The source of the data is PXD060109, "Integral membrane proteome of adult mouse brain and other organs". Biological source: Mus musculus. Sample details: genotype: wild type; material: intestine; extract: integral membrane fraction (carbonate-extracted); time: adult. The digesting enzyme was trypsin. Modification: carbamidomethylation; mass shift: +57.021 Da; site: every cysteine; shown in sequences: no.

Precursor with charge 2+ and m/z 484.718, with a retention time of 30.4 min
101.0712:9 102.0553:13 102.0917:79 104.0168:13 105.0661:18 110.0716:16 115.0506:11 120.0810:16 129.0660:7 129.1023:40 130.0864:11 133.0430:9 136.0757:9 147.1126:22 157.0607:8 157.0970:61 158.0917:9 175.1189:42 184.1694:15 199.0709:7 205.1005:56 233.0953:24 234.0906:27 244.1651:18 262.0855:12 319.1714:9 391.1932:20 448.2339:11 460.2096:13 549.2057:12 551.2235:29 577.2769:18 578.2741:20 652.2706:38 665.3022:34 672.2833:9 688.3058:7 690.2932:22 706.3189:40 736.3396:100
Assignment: TMASCVGSR
Posterior probability: 0.99
Elemental formula: C36H65N13O14S2; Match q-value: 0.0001; Protein match: Phosphatidylserine synthase (mKIAA0024, Q6A0E5); Taxon: Mus musculus; Neutral mass: 967.421 Da; Residues the ladder does not order: T1-M2, C5-V6, G7-S8
Ion assignments: 133.0430 imm. C(cam), 158.0917 y_1-NH3, 175.1189 y_1, 205.1005 a_2, 233.0953 b_2, 319.1714 y_3, 578.2741 y_5, 665.3022 y_6, 736.3396 y_7
Further peaks fit a co-eluting peptide: TDKDTEITCSER, charge 3, m/z 485.55; its peaks: 391.1932 y_3, 551.2235 y_4, 652.2706 y_5, 690.2932 b_6